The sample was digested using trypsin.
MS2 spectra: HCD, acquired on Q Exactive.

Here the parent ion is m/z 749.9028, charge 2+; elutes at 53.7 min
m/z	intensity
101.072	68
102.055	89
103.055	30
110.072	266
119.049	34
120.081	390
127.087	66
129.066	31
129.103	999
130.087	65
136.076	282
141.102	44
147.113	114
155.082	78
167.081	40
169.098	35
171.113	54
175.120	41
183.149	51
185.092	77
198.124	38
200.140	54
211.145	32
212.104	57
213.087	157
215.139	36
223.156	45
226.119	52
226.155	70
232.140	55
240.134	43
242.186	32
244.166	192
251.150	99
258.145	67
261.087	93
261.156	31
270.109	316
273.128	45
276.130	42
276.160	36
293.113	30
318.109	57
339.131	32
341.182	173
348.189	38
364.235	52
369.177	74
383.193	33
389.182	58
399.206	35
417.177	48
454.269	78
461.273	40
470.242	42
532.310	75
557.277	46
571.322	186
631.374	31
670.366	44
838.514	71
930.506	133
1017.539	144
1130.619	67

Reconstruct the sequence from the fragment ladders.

With m/z 749.9028 and charge 2+, the precursor has a neutral mass of 1497.791 Da.

y ions read from the C-terminal end; the starting point is water plus a proton (19.018):
y1 147.113: +128.095 = K
y2 261.156: +114.043 = N
y3 348.189: +87.033 = S
y4 461.273: +113.084 = L/I
y5 532.310: +71.037 = A
y6 631.374: +99.064 = V
y 930.506: +299.132 = a gap of unknown composition
y 1017.539: +87.033 = S
y 1130.619: +113.080 = L/I
From the final y ion to the whole peptide (MH+): 368.18 = a gap of unknown composition

Reading the b ions from the N-terminus, with a proton (1.007) as the start:
b2 155.082: +154.075 = a gap consistent with G + P
b3 270.109: +115.027 = D
b4 369.177: +99.068 = V

That gives [154.075 Da]DVLS[299.132 Da]VALSNK; these steps do not settle the rest. I and L are not distinguished.

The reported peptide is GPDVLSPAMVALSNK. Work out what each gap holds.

154.075 Da is GP, whose residues add up to 154.074.
299.132 Da is PAM, whose residues add up to 299.130.
The peptide's calculated mass is 1497.786 Da.

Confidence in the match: 99%
What each peak is:
- a2, 127.09
- y1-H2O, 129.10
- y1-NH3, 130.09
- y1, 147.11
- b2, 155.08
- y2, 261.16
- b3, 270.11
- a4, 341.18
- y3, 348.19
- b4, 369.18
- int. PAMV, 399.21
- y4, 461.27
- int. PAMVA, 470.24
- y5, 532.31
- y6, 631.37
- y9, 930.51
- y10, 1017.54
- y11, 1130.62